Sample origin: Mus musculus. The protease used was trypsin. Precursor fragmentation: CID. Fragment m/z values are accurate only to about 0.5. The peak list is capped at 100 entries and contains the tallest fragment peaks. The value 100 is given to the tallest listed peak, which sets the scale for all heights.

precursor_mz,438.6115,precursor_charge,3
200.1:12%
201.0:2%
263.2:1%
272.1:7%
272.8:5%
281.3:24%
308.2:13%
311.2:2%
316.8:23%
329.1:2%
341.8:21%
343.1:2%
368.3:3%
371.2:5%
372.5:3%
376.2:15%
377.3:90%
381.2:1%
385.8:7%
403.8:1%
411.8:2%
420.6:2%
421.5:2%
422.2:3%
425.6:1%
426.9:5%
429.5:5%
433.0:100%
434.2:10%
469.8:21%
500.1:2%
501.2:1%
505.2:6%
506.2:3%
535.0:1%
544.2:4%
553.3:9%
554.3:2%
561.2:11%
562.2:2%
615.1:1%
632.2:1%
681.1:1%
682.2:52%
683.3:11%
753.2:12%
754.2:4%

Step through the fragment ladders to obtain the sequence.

Precursor (3+) at m/z 438.6115: neutral mass 1312.813 Da.

Take water plus a proton (19.018) as the start and read the y series from the C-terminus:
y1 376.2: +357.2 = K(+229.16)
y2 433.0: +56.8 = G
y3 561.2: +128.2 = Q
Remainder from the last y ion to MH+: 752.6 = an unread stretch

b series, N-terminal residue first, counted from a proton (1.007):
b1 343.1: +342.1 = L/I with the terminal +229.16
b3 553.3: +210.2 = maybe L/I + P; order not shown
b4 682.2: +128.9 = E
b5 753.2: +71.0 = A
(MH+ - H2O) less the final b ion: 542.6 = an unread stretch

What the steps support is (tmt)-L{210.2}EAQGK(tmt); they leave the rest open. Leu and Ile weigh the same, so both are written L.

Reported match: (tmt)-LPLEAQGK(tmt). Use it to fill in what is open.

210.2: PL, 210.137 by calculation
Total: 1312.812 Da calculated, 1312.813 Da from the precursor.

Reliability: 0.99
Peaks accounted for: y2+ at 433.0 | b5++ at 377.3 | b4+ at 682.2 | y3++ at 281.3 | y4++ at 316.8 | b7++ at 469.8 | b4++ at 341.8 | y1+ at 376.2 | b5+ at 753.2 | b4+ M+1 at 683.3 | y3+ at 561.2 | y2+ M+1 at 434.2 | b3+ at 553.3 | y3-NH3+ at 544.2 | b5+ M+1 at 754.2 | b2-H2O+ at 422.2 | b1+ at 343.1 | y3+ M+1 at 562.2 | b3+ M+1 at 554.3